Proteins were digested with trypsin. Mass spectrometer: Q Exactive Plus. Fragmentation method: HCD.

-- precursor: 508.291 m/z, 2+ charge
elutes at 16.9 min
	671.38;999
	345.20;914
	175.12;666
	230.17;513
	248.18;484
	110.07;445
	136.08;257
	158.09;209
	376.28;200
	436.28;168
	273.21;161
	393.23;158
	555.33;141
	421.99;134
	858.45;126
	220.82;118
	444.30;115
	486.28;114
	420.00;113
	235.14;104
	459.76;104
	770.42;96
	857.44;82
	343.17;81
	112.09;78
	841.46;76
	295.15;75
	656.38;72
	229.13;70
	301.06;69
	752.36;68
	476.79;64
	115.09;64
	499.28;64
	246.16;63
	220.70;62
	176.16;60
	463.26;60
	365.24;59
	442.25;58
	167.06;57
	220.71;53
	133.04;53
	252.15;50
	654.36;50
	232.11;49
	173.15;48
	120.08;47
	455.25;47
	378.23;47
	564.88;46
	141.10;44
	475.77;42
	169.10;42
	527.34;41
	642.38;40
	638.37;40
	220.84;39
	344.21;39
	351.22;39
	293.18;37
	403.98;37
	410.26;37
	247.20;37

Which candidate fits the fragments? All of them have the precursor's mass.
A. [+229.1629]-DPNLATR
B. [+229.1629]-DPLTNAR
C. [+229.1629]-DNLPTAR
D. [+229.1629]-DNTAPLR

[+229.1629]-DPLTNAR, listed as B.

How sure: 99%
Assignments:
| m/z | ion |
|---|---|
| 112.09 | imm R-NH3 |
| 158.09 | y1-NH3 |
| 175.12 | y1 |
| 229.13 | y2-NH3 |
| 230.17 | intact tag |
| 246.16 | y2 |
| 343.17 | y3-NH3 |
| 345.20 | b1 |
| 442.25 | b2 |
| 499.28 | precursor-H2O^2+ |
| 527.34 | a3 |
| 555.33 | b3 |
| 638.37 | b4-H2O |
| 654.36 | y6-NH3 |
| 656.38 | b4 |
| 671.38 | y6 |
| 770.42 | b5 |
| 841.46 | b6 |